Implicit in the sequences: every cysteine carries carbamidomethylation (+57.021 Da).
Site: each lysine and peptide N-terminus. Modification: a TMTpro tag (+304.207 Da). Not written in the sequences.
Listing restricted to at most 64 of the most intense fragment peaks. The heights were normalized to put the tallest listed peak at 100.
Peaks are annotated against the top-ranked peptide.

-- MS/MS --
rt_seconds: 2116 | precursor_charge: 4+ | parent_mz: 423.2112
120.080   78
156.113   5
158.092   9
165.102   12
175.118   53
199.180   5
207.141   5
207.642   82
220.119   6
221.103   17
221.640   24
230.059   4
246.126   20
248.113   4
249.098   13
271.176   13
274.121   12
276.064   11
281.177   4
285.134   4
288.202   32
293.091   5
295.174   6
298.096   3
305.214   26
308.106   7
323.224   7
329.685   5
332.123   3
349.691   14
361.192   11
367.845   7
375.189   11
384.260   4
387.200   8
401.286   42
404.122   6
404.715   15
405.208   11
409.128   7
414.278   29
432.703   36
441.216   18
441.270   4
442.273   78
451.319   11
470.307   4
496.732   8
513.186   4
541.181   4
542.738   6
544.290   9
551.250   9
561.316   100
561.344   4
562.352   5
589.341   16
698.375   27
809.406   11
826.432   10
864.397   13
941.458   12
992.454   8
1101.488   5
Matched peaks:
mz,ion
120.080,imm. F
158.092,y(1)-17
175.118,y(1)
221.640,b(1)(2+)
246.126,internal CL-28
271.176,y(2)-17
274.121,internal CL
276.064,internal CD
288.202,y(2)
295.174,b(2)(2+)
298.096,internal HC
305.214,tag ion
308.106,internal FC
349.691,y(5)(2+)
375.189,b(3)(2+)
384.260,y(3)-17
401.286,y(3)
404.122,internal CDQ
405.208,y(6)-17(2+)
414.278,a(1)
432.703,b(4)(2+)
442.273,b(1)
496.732,b(5)(2+)
541.181,internal CDQH
542.738,y(8)-17(2+)
544.290,y(4)-17
551.250,y(8)(2+)
561.316,y(4)
561.344,a(2)
589.341,b(2)
698.375,y(5)
809.406,y(6)-17
826.432,y(6)
864.397,b(4)
941.458,y(7)
992.454,b(5)
1101.488,y(8)
Candidates, best first:
1) HFCDQHCLLR: 0.99
Modified residues: only the fixed ones; Formula: C66[13C]7H113N21[15N]2O19S2; Monoisotopic mass: 1688.8200 Da; Mass error: -2.5 ppm; Bond coverage: 9 of 9; Measured neutral mass: 1688.816 Da; Stretches of unproven order: none

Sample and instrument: The sample under study is from Homo sapiens. Conditions of this sample: strain: SK-N-BE(2)C; material: cells; medium: DMEM with 10% fetal bovine serum; mixed conditions: Regorafenib vs DMSO vehicle, DHODH shRNA knockdown vs LacZ control; fraction: fraction 7. Digestion enzyme: trypsin. Data were collected with HCD fragmentation on Orbitrap Fusion Lumos.